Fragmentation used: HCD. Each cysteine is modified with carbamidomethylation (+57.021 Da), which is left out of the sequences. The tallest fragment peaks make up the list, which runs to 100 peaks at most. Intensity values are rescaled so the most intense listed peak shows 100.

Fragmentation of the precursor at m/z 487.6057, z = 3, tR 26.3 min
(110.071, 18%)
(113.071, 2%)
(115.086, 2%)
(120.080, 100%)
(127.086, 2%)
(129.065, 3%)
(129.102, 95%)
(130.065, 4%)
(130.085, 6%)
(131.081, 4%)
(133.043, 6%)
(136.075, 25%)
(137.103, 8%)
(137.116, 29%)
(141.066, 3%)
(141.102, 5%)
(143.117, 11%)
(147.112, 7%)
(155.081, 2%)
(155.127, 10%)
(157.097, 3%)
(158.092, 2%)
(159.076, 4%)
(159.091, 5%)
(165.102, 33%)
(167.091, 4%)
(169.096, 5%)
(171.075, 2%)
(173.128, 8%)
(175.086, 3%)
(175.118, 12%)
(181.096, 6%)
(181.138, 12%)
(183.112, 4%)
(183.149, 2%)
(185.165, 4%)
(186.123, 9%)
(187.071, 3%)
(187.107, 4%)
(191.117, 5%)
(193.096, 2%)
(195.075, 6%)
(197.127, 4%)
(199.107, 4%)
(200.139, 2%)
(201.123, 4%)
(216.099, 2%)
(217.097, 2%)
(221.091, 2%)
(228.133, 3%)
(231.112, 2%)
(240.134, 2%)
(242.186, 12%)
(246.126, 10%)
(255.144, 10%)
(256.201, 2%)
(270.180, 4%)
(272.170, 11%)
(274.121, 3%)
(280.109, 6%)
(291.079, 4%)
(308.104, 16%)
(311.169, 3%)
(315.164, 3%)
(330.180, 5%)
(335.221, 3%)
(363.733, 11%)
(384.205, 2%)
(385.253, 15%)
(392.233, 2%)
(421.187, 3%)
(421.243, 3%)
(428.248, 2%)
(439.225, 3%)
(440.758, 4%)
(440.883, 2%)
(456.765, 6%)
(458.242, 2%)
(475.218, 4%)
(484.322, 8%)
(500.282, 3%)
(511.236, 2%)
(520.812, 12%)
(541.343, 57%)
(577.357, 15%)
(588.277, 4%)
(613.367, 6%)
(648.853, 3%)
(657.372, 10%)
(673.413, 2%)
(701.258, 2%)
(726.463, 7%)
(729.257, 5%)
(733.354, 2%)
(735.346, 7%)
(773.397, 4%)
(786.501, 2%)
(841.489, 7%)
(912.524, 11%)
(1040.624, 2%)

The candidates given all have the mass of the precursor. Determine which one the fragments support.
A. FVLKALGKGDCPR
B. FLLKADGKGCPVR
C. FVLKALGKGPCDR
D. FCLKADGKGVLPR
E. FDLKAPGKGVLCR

The answer is D. Totals of matched b and y ions: 4 for A, 4 for B, 3 for C, 19 for D and 2 for E.

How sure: 0.99
Fragment matches:
120.080 F immonium
129.102 int(GV-CO)
133.043 C(cam) immonium
157.097 int(GV)
158.092 y1-NH3
159.076 int(AD-CO)
175.118 y1
186.123 int(GK)
187.071 int(AD)
200.139 int(KA)
242.186 int(LK)
246.126 int(CL-CO)
255.144 y2-NH3
270.180 int(GVL)
272.170 y2
274.121 int(CL)
280.109 a2
308.104 b2
315.164 int(KAD)
335.221 y6++
363.733 y7++
385.253 y3
421.187 b3
421.243 y8++
428.248 int(LKAD)
456.765 y9++
484.322 y4
520.812 y10++
541.343 y5
577.357 y11++
648.853 y12-NH3++
657.372 y12++
726.463 y7
735.346 b6
841.489 y8
912.524 y9
1040.624 y10